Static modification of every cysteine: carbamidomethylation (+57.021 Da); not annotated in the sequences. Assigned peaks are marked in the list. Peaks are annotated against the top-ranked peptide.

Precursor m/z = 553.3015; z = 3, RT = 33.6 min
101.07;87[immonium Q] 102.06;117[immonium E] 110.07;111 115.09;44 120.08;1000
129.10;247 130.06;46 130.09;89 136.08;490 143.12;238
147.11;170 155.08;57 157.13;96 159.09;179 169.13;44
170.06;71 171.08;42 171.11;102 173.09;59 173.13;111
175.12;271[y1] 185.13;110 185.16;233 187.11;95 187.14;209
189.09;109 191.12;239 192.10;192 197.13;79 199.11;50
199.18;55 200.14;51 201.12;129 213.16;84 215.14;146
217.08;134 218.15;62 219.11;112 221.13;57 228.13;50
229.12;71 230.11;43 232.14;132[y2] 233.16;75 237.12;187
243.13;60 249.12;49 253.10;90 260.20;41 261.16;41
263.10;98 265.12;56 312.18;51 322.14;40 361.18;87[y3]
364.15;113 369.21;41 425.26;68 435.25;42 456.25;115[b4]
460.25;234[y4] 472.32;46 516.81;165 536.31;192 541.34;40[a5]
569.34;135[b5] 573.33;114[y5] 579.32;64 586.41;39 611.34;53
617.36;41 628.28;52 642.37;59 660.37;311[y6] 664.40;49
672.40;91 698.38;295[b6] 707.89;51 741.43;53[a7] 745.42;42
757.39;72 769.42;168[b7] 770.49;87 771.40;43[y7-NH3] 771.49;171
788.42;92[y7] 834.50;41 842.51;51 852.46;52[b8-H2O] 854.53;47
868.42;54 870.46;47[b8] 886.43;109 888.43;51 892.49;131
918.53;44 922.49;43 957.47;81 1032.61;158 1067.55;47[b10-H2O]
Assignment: RGEILEATQSIVEGR, probability 0.99
PTMs: none
Molecular formula: C69H120N22O25
Calculated mass: 1656.8795 Da
Share of listed intensity explained: 22%
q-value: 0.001
Neutral mass: 1656.883 Da
Residues whose order the peaks leave open: R1-I4

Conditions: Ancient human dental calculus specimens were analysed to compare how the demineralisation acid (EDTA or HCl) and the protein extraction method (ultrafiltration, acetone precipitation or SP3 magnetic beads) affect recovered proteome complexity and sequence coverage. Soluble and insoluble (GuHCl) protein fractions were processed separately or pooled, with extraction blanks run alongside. Recorded for this sample: organism: Homo sapiens; material: ancient dental calculus; protein fraction: insoluble (GuHCl). Proteins were proteolysed with trypsin.